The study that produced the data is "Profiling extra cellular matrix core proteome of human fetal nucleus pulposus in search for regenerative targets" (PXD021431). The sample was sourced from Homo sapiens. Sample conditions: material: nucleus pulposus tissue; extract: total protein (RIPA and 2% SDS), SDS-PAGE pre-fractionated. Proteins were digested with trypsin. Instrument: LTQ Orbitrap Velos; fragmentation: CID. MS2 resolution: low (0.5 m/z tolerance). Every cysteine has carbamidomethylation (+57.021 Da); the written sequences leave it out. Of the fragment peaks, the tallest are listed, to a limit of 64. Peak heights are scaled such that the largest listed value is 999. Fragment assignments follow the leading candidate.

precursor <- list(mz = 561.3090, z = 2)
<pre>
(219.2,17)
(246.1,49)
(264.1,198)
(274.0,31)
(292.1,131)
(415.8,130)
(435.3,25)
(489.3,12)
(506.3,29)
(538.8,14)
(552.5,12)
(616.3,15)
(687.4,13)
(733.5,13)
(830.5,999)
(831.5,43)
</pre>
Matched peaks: {"506.3": "y4", "830.5": "y7 +PNL", "415.8": "y7^2", "292.1": "b2 +KY", "616.3": "b5 +PNL", "274.0": "b2-18", "264.1": "a2", "831.5": "y7+i"}
Putative peptide: KYPNLM[+15.9949]ALR
P(correct): 90%
Chemical formula: C50H84N14O13S | Mass error: -2.5 ppm | Intensity explained: 91% | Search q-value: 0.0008 | From protein: Zinc finger protein 646 (ZNF646, O15015) | Location: 500-508 | Protein's organism: Homo sapiens | Measured neutral mass: 1120.603 Da